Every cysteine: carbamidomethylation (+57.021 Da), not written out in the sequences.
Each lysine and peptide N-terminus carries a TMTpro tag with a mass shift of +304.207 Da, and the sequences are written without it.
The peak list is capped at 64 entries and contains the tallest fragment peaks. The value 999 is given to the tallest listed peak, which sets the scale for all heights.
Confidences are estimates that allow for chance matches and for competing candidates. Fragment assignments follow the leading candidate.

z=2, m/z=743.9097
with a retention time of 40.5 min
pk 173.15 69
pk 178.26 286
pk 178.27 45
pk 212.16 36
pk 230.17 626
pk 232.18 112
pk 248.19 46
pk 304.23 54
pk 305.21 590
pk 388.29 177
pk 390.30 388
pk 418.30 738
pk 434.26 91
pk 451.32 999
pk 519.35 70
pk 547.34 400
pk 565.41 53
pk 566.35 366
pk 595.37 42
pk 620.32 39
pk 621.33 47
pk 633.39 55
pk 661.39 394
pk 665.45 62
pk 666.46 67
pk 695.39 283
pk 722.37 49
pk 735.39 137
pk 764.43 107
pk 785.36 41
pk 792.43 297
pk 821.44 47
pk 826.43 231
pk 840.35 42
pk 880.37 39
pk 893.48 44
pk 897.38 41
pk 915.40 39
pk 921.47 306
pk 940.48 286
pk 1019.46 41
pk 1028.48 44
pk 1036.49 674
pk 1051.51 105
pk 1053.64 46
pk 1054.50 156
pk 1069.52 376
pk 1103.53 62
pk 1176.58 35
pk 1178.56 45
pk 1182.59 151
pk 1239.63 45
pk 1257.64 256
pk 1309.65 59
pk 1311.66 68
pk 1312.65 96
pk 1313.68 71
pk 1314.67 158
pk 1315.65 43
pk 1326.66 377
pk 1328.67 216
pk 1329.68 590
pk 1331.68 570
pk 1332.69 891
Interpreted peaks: 305.21 = cleaved tag | 390.30 = a1 | 418.30 = b1 | 451.32 = y1 | 519.35 = a2 | 547.34 = b2 | 566.35 = y2 | 633.39 = a3 | 661.39 = b3 | 695.39 = y3 | 735.39 = precursor-NH3++ | 764.43 = a4 | 792.43 = b4 | 826.43 = y4 | 893.48 = a5 | 921.47 = b5 | 940.48 = y5 | 1019.46 = b6-NH3 | 1036.49 = b6 | 1051.51 = y6-H2O | 1069.52 = y6
Peptide: IENMEDK
Chance of being right: 0.99
Modified residues: only the fixed ones
Elemental formula: C51[13C]14H109N11[15N]4O21S
Precursor error: +3.6 ppm
Explained intensity: 53%
Backbone bonds with an ion: 6 of 6
Source protein: Myosin-binding protein C, cardiac-type (Mybpc3, O70468)
Protein positions: 1045-1051
Neutral mass: 1485.805 Da

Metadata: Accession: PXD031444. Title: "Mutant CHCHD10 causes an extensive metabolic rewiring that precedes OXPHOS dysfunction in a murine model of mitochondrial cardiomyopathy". Sample: Mus musculus. Sample details: material: heart. The proteins were cleaved with trypsin. How were the spectra acquired? On Orbitrap Fusion Lumos, using HCD.